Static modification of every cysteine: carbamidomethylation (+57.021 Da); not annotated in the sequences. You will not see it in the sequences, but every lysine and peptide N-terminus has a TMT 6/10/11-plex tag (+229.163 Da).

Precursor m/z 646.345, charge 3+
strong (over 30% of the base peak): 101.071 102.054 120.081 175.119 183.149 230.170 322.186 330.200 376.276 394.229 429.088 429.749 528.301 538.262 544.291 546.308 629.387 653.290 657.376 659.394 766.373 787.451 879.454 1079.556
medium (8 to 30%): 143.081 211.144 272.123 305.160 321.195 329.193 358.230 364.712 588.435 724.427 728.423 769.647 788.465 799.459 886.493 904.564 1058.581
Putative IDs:
- QSTLQAAELIDSEFR | 99%
Modified residues: only the fixed ones
Chemical formula: C81[13C]4H138N21[15N]O29
Intensity explained: 56%
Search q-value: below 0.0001
Order not shown by the fragments: S2-T3, A6-E8, S12-E13
Explained peaks: 175.12 = y1 +R | 322.19 = y2 +F | 538.26 = y4 +SE | 653.29 = y5 +D | 766.37 = y6 +I | 879.45 = y7 +L | 358.23 = b1 +Q | 546.31 = b3 +ST | 659.39 = b4 +L | 787.45 = b5 +Q | 1058.58 = b8 +AAE | 305.16 = y2-NH3 | 528.30 = b3-H2O | 143.08 = internal AA | 272.12 = internal AAE | 101.07 = imm Q | 102.05 = imm E | 120.08 = imm F | 230.17 = intact tag

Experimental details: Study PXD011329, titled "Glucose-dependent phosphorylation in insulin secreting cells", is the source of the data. This sample is of Rattus norvegicus origin. Conditions of this sample: strain: INS-1E; material: cell lysate; medium: Krebs-Ringer bicarbonate HEPES buffer; multiplexed conditions: high glucose 16.7 mM and low glucose 2.5 mM at 5, 30 and 60 min. Proteins were cut into peptides with trypsin. The experiment used LTQ Orbitrap Elite as its mass spectrometer.